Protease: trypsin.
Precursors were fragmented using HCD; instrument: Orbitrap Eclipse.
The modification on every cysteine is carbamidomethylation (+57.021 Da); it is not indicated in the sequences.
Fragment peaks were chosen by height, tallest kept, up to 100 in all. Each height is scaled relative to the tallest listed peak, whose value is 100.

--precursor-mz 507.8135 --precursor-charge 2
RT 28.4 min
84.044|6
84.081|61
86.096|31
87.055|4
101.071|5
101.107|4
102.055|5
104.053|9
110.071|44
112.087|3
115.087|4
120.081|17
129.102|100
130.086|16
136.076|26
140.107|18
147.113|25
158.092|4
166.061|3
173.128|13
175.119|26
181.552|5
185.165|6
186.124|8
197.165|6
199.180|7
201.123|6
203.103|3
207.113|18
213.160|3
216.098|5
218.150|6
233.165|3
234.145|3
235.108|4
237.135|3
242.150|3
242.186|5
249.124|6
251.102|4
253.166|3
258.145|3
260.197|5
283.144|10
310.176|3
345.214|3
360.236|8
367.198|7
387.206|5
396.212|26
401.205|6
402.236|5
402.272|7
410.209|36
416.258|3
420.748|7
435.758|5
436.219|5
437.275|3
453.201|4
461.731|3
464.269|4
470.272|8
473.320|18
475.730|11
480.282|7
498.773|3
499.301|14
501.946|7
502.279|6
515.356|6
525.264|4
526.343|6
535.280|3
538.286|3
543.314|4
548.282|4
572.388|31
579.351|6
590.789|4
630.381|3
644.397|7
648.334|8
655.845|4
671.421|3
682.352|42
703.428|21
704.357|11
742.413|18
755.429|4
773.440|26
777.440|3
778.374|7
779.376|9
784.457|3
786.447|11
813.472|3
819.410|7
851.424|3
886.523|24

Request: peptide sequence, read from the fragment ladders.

From precursor m/z 507.8135 and charge 2+, the neutral mass comes to 1013.612 Da.

y-ion series, C-terminus onward, starting at 19.018 (water plus a proton):
y1 147.113: +128.095 = K
y2 218.150: +71.037 = A
y? 402.272: +184.122 = tentatively A + L/I, order unknown
y? 515.356: +113.084 = L/I
y? 644.397: +129.041 = E
y? 773.440: +129.043 = E
y? 886.523: +113.083 = L/I
Gap from the last y ion to MH+: 128.10 = K

From these steps alone: KLEEL(184.122 Da)AK. Mass does not tell L from I, so L stands for either.

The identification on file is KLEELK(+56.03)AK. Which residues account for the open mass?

- K(+56.03): calculated 184.121, observed 184.122
Calculated mass 1013.612 Da; observed 1013.612 Da.

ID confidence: very likely, 90%
Fragment annotation:
129.102: y1-H2O
84.081: immonium K-NH3
86.096: immonium L/I
773.440: y6
147.113: y1
886.523: y7
130.086: y1-NH3
499.301: prec-NH3^2+
402.272: y3
644.397: y5
201.123: y2-NH3
84.044: immonium E-H2O
218.150: y2
515.356: y4
102.055: immonium E
242.186: b2
101.107: a1
755.429: y6-H2O